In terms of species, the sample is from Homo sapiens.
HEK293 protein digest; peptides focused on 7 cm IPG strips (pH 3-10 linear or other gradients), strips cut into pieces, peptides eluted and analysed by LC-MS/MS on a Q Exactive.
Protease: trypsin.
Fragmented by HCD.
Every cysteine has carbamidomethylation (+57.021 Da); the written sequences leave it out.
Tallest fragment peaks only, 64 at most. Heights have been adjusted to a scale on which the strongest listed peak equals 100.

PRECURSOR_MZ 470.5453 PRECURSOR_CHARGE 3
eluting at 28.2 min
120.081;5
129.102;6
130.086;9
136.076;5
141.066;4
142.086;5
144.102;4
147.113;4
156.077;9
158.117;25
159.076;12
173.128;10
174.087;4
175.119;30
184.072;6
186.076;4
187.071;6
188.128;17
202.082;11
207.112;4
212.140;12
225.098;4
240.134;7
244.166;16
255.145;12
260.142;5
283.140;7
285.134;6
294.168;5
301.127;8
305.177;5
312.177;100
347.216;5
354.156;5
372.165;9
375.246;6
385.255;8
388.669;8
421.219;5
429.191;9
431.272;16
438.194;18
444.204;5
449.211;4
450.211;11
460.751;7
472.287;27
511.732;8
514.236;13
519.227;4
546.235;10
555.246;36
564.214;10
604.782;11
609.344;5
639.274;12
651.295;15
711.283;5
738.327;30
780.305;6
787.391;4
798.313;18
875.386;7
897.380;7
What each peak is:
175.119: y1 +R
312.177: y2 +H
514.236: y4 +SD
651.295: y5 +H
738.327: y6 +S
875.386: y7 +H
438.194: y7²⁺
511.732: y8²⁺ +F
555.246: y9²⁺ +S
604.782: y10²⁺ +V
202.082: b2 +[+43.0058]-GT
294.168: y2-H2O
429.191: y7-H2O²⁺
184.072: b2-H2O
283.140: b3-H2O
174.087: a2
225.098: HS internal
285.134: FH internal
354.156: SFH-H2O internal
372.165: SFH internal
120.081: imm. F
Leading candidate: [+43.0058]-GTVSFHSHSDHR - 99%
Calculated monoisotopic mass: 1408.6232 Da
Precursor mass error: -6.5 ppm
Matched intensity: 48%
Cleavages seen: 9 of 11
Protein's organism: Homo sapiens
Precursor neutral mass: 1408.614 Da